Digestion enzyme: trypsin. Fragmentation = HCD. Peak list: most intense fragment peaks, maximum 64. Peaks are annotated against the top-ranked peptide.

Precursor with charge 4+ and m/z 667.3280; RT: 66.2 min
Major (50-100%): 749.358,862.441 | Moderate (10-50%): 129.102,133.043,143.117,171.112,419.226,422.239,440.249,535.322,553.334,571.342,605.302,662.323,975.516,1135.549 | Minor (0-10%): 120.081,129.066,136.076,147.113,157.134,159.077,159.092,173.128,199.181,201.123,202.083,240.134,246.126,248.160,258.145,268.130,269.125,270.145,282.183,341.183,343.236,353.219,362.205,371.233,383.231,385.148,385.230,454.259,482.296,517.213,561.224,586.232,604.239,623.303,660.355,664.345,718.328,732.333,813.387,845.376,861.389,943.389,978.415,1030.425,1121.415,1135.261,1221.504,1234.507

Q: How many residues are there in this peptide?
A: Number of residues: 26.

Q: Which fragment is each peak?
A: 129.066: internal AG | 129.102: y1-H2O | 133.043: imm(C(cam)) | 143.117: a2 | 147.113: y1 | 159.077: internal AS | 159.092: imm(W) | 171.112: b2 | 173.128: internal SI-CO | 201.123: internal SI | 240.134: b3-H2O | 248.160: y2 | 258.145: b3 | 343.236: a4 | 353.219: b4-H2O | 362.205: y3 | 371.233: b4 | 419.226: y4 | 440.249: b5-H2O | 553.334: b6-H2O | 571.342: b6 | 604.239: internal PTSC(cam)AS | 605.302: y5 | 623.303: y11-H2O^2 | 662.323: y6 | 732.333: y7-NH3 | 749.358: y7 | 862.441: y8 | 975.516: y9 | 1135.549: y10

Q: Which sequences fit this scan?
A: VASISLPTSC(cam)ASAGTQC(cam)LISGWGNTK
ID confidence: very high

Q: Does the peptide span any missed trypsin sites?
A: Missed sites: 0.